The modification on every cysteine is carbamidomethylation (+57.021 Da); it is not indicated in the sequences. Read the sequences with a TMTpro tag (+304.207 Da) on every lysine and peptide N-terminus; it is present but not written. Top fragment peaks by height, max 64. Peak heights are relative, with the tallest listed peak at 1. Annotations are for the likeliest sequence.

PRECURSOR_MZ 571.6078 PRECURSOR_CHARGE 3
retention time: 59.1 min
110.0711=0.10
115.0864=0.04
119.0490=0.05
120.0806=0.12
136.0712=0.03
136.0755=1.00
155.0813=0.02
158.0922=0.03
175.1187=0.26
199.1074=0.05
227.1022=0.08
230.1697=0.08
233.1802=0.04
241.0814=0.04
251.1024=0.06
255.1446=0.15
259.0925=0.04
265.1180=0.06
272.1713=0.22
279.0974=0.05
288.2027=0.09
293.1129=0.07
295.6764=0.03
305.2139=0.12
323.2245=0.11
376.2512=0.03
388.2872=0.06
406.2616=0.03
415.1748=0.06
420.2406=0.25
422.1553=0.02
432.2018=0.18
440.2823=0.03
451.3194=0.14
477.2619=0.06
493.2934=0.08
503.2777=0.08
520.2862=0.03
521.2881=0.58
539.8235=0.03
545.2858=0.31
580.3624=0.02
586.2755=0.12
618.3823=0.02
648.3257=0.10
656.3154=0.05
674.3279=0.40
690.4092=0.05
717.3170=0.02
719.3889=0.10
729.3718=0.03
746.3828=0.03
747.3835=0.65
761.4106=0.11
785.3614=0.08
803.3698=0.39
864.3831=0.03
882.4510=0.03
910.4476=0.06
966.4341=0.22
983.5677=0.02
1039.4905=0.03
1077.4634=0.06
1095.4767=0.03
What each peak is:
- y1, 175.1187
- y2, 272.1713
- y3, 432.2018
- y4, 545.2858
- y5, 674.3279
- y6, 803.3698
- y7, 966.4341
- y8, 1095.4767
- b1, 420.2406
- b2, 521.2881
- b4, 747.3835
- b5, 910.4476
- b6, 1039.4905
- y1-NH3, 158.0922
- y2-NH3, 255.1446
- y3-NH3, 415.1748
- y5-H2O, 656.3154
- y6-H2O, 785.3614
- y8-H2O, 1077.4634
- b2-H2O, 503.2777
- b4-H2O, 729.3718
- a2, 493.2934
- a4, 719.3889
- a5, 882.4510
- internal TP, 199.1074
- internal PE, 227.1022
- internal EE-H2O, 241.0814
- internal EE, 259.0925
- internal EY-CO, 265.1180
- internal EY, 293.1129
- internal EYE, 422.1553
- Imm-Y, 136.0755
- cleaved tag, 305.2139
Shortlist:
* N[+0.9840]TPEYEELCPR: 0.99
PTMs: deamidation on N1
Calculated mass: 1711.8048 Da
Intensity explained: 77%
Taxon: Homo sapiens
Precursor neutral mass: 1711.802 Da

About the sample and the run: Species: Homo sapiens. Digestion: trypsin. Fragment spectra were generated by HCD and measured on Orbitrap Exploris 480.